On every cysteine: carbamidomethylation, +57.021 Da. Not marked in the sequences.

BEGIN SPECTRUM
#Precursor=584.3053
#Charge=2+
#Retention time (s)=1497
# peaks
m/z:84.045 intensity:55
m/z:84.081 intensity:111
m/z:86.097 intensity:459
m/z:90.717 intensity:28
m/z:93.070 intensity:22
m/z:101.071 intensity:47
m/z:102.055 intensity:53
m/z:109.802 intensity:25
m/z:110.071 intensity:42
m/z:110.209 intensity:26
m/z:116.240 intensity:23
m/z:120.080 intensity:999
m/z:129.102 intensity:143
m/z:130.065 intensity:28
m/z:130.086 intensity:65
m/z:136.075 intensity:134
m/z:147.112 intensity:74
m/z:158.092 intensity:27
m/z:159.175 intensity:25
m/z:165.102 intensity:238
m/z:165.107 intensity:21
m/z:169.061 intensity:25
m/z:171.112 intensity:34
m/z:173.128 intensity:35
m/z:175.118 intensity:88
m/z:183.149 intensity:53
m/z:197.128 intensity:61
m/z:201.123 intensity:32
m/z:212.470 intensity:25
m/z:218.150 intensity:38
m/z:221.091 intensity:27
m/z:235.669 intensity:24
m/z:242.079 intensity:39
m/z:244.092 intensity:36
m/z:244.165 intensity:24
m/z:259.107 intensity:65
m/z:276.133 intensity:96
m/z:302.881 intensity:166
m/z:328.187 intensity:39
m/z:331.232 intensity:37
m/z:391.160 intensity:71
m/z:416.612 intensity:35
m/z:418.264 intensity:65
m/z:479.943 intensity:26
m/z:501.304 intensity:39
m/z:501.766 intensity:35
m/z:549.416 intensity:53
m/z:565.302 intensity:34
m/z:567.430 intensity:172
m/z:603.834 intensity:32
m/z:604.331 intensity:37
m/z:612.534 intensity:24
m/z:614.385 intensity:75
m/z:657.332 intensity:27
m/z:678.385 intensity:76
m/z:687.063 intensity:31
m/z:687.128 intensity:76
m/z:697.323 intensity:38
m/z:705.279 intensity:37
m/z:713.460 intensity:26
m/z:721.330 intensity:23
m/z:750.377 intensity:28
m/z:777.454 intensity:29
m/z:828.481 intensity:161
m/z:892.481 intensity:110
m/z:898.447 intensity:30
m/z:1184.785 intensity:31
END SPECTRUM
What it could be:
1. FQDVLM[+15.9949]SLAK, 99%
Mods: oxidation on M6
Monoisotopic mass: 1166.6005 Da
Precursor error: -3.8 ppm
Share of listed intensity explained: 60%
Bonds covered: 8 of 9
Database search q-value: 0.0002
Species: Mus musculus
Stretches of unproven order: F1-Q2
Fragment matches: 147.112 is y1, 218.150 is y2, 331.232 is y3, 418.264 is y4, 565.302 is y5, 678.385 is y6, 777.454 is y7, 892.481 is y8, 276.133 is b2, 391.160 is b3, 129.102 is y1-H2O, 130.086 is y1-NH3, 201.123 is y2-NH3, 501.304 is y5-CH4SO, 614.385 is y6-CH4SO, 828.481 is y8-CH4SO, 501.766 is y9-H2O(2+), 259.107 is b2-NH3, 244.092 is int(QD), 328.187 is int(DVL), 84.045 is immonium Q-NH3, 84.081 is immonium K-NH3, 86.097 is immonium L/I, 101.071 is immonium Q, 120.080 is immonium F

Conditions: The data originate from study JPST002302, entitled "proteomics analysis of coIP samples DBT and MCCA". The analysed material came from Mus musculus. Enzyme used for proteolysis: trypsin. Instrument used: Q Exactive. Fragmentation used: HCD.